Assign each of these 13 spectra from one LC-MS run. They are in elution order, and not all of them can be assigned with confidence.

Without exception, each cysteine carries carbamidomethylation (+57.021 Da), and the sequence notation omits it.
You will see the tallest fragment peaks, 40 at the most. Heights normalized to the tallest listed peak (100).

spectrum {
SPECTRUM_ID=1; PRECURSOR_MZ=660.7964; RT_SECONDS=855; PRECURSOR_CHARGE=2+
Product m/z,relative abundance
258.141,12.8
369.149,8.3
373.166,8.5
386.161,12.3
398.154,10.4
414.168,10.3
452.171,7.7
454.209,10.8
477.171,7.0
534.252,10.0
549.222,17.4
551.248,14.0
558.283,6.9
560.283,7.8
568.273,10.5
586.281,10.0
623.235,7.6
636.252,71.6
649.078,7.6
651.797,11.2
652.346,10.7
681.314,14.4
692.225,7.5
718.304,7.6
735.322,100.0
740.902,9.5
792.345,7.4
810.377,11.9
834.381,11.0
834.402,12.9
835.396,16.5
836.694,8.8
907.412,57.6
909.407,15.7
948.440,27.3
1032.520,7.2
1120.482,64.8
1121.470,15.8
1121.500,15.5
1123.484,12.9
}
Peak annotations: 534.252 y4; 681.314 y5; 810.377 y6; 907.412 y7; 454.209 y7++; 414.168 b5; 792.345 y6-H2O; 623.235 b7-NH3; 651.797 prec-H2O++
Assignment: GAGNNPEFEETR
How sure: 80%
Close rivals: something unlisted, 20%

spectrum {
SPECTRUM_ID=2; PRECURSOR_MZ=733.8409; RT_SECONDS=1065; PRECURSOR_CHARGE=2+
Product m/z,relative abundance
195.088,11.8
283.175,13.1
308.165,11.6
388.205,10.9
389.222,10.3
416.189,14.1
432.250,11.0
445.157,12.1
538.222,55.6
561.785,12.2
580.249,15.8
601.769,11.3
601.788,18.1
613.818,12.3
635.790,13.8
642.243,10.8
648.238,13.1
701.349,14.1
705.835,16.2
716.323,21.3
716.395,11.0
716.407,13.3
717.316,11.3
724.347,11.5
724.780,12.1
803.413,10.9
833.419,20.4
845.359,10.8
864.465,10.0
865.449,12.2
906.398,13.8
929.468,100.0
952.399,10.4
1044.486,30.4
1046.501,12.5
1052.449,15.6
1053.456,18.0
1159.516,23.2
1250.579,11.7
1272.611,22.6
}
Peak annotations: no ion series assigned
Assignment: none found

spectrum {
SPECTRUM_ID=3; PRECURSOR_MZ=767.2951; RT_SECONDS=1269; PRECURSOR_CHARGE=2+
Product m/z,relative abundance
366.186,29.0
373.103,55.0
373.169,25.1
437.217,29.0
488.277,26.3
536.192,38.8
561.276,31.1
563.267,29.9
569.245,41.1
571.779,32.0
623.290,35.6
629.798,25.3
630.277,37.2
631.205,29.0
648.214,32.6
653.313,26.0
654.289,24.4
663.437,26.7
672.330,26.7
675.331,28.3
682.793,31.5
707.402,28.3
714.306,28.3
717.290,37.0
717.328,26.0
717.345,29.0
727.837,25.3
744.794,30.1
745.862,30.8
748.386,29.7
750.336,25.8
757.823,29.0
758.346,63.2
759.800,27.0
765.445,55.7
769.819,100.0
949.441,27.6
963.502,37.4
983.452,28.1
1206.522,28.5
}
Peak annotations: no ion series assigned
Assignment: none found

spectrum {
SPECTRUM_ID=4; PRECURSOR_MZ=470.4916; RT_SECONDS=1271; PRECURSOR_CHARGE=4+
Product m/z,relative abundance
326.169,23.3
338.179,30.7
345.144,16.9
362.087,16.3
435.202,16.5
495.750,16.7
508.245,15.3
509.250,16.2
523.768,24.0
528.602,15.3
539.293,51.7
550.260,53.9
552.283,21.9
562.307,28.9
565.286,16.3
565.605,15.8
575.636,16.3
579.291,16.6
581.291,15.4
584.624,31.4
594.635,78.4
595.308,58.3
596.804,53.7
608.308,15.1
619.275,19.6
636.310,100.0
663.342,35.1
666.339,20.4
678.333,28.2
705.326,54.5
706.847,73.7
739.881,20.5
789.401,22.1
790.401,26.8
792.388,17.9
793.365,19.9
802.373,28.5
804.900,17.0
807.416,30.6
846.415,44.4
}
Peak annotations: no ion series assigned
Assignment: none found

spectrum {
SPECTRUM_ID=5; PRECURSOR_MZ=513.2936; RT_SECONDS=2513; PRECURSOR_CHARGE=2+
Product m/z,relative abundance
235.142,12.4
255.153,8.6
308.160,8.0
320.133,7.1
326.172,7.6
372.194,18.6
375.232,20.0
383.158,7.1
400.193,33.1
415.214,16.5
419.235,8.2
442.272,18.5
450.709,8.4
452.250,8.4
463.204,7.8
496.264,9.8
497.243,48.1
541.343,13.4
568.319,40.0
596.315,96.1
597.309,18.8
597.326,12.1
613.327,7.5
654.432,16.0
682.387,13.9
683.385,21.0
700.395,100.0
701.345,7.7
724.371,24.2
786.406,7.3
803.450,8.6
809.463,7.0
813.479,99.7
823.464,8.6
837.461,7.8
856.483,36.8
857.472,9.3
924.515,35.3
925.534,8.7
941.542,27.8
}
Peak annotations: no ion series assigned
Assignment: none found

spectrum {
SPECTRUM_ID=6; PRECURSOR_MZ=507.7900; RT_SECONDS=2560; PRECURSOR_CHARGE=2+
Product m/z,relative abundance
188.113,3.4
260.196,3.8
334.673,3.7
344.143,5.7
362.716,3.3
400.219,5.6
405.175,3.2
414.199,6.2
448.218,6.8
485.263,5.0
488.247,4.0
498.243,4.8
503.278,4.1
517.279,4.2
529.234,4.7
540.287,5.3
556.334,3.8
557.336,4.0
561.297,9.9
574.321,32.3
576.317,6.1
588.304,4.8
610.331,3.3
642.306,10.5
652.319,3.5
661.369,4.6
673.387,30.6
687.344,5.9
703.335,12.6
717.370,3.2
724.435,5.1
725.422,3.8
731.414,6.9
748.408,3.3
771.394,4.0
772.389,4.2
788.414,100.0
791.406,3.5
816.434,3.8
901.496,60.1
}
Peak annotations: 260.196 y2; 503.278 y4; 574.321 y5; 673.387 y6; 788.414 y7; 901.496 y8; 771.394 y7-NH3; 414.199 int(DVAQ)
Assignment: ILDVAQDLK
How sure: 95%
Close rivals: none
Modified residues: none
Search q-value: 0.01
Protein's organism: Homo sapiens

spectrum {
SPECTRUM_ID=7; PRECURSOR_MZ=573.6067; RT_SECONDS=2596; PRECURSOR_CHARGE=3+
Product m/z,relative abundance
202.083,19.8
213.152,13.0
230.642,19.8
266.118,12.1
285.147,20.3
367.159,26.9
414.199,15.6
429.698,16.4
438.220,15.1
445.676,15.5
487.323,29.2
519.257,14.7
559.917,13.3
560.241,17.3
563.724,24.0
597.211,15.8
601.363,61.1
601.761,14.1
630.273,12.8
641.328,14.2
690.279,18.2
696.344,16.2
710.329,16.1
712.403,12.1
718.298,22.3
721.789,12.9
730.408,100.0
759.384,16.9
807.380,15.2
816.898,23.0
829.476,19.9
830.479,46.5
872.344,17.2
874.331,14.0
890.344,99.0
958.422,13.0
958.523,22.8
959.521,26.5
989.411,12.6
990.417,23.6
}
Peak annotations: no ion series assigned
Assignment: no confident match

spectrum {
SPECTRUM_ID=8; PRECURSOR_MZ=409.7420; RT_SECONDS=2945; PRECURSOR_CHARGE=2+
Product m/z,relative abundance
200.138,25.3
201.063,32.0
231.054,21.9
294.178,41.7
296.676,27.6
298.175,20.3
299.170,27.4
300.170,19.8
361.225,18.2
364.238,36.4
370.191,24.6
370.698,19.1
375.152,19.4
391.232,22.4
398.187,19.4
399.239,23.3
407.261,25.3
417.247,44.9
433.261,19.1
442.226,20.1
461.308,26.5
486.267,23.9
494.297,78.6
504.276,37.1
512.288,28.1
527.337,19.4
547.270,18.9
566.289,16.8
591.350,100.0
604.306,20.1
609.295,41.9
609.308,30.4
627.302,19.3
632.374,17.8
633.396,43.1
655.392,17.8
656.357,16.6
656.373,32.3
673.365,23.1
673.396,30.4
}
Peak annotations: 294.178 y2; 407.261 y3; 494.297 y4; 591.350 y5; 200.138 a2; 298.175 int(LPS)
Assignment: NLPSLFK
How sure: 75%
Close rivals: something unlisted, 25%

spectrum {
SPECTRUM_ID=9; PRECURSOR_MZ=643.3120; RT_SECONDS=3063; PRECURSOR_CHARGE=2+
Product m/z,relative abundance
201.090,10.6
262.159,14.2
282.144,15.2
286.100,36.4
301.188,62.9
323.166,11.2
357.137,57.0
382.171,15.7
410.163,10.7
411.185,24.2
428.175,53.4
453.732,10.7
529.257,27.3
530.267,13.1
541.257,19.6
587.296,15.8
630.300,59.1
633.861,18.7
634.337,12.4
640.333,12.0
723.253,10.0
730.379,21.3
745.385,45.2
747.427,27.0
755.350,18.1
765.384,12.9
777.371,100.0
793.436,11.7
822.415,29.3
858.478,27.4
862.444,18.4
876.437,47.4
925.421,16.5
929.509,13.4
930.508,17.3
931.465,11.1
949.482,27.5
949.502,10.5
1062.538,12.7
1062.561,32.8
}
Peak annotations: no ion series assigned
Assignment: no peptide assigned

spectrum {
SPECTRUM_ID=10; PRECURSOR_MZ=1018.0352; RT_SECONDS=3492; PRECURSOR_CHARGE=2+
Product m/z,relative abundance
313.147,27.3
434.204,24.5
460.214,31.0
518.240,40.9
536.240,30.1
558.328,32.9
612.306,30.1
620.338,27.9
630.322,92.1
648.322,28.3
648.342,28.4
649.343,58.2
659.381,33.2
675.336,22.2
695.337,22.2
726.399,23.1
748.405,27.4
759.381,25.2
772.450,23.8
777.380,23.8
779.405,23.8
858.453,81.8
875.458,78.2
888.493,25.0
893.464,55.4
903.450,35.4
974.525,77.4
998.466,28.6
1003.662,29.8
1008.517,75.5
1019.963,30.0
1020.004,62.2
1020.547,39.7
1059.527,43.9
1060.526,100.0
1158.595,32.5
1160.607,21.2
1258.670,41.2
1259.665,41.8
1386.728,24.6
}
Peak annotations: no ion series assigned
Assignment: unknown

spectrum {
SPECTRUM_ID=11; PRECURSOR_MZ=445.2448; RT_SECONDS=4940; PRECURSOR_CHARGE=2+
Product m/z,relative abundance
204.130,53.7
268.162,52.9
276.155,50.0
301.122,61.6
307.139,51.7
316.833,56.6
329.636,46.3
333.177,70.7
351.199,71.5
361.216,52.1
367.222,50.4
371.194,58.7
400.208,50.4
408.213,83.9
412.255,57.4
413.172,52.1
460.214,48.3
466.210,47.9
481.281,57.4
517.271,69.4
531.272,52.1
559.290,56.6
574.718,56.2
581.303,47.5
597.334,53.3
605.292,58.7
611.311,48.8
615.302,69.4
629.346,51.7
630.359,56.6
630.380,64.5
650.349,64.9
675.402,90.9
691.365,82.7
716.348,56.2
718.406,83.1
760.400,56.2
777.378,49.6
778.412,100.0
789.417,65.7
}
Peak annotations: no ion series assigned
Assignment: unidentified

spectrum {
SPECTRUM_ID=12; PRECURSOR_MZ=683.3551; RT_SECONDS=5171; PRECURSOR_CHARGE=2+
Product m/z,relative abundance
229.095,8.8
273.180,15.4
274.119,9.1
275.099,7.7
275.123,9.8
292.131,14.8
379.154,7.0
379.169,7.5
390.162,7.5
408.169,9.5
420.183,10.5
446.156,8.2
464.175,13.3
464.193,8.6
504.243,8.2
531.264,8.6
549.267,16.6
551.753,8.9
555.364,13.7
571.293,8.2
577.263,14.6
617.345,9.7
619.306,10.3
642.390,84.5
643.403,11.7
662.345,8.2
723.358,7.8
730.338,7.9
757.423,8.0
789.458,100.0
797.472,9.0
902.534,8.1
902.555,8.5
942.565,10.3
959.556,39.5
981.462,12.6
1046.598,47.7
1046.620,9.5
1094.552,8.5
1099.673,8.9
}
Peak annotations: no ion series assigned
Assignment: unidentified

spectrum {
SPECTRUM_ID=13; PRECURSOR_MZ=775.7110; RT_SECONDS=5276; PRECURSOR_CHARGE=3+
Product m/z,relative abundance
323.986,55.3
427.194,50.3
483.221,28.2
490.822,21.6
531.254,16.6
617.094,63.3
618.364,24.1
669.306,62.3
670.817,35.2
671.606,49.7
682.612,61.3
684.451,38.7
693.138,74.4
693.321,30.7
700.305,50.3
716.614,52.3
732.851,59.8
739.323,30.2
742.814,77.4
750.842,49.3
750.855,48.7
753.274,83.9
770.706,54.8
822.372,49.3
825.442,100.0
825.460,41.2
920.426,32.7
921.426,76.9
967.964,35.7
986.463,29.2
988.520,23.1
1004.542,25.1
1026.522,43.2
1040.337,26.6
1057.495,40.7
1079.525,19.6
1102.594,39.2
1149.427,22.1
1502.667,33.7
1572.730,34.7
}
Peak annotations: no ion series assigned
Assignment: none found

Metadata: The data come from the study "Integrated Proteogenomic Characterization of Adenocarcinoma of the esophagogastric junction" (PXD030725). Taxonomy: Homo sapiens. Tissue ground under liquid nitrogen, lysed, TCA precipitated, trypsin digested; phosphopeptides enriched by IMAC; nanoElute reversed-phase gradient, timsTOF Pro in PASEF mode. Experimental condition: material: esophagogastric junction tissue. The peptides result from digestion with trypsin.